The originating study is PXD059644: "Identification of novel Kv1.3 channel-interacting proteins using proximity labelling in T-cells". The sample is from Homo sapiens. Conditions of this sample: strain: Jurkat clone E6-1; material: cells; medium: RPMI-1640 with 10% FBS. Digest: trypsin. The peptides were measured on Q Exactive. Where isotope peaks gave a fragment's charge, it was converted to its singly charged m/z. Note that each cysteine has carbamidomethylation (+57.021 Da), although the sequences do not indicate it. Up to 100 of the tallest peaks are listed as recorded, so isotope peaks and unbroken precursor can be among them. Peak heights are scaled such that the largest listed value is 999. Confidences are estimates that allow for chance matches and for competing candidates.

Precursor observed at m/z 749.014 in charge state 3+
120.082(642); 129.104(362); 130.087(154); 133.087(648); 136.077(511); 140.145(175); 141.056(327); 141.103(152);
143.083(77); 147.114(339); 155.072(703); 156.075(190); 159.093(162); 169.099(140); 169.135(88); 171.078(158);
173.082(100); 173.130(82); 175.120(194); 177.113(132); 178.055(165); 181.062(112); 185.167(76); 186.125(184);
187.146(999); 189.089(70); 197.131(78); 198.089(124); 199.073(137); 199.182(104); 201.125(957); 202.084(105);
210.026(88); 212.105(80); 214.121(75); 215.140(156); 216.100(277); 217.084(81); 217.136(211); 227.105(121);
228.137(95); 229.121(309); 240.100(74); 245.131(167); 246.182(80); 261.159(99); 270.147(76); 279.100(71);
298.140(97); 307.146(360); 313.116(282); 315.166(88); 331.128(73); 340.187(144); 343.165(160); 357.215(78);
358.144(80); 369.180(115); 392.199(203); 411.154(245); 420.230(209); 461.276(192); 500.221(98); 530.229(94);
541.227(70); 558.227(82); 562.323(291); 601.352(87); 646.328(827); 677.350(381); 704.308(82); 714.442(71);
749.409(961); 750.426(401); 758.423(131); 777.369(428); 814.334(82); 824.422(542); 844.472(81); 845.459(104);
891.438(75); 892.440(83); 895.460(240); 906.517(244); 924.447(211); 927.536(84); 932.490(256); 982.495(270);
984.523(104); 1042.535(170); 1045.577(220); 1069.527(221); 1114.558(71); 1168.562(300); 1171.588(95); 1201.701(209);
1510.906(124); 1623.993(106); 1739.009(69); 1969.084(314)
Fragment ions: 201.125 = a2 | 120.082 = F immonium | 824.422 = y7 | 677.350 = y6 | 129.104 = y1-H2O | 147.114 = y1 | 229.121 = b2 | 562.323 = y5 | 982.495 = y9 | 895.460 = y8 | 1069.527 = y10 | 461.276 = y4 | 343.165 = b3 | 130.087 = y1-NH3 | 315.166 = a3 | 814.334 = b8-NH3 | 246.182 = y2 | 357.215 = y3-NH3 | 541.227 = b5-NH3
Peptide call: DLNSQADSLMTSSAFDTSQVK
Certainty: almost certain, 99%
Modified residues: none
Formula: C92H149N25O38S
Intensity explained: 26%
Bonds covered: 11 of 20
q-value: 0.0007
Protein: Spectrin alpha chain, non-erythrocytic 1 (SPTAN1, Q13813)
Residues: 1716-1736
Order not shown by the fragments: D1-L2, S4-T11, S18-Q19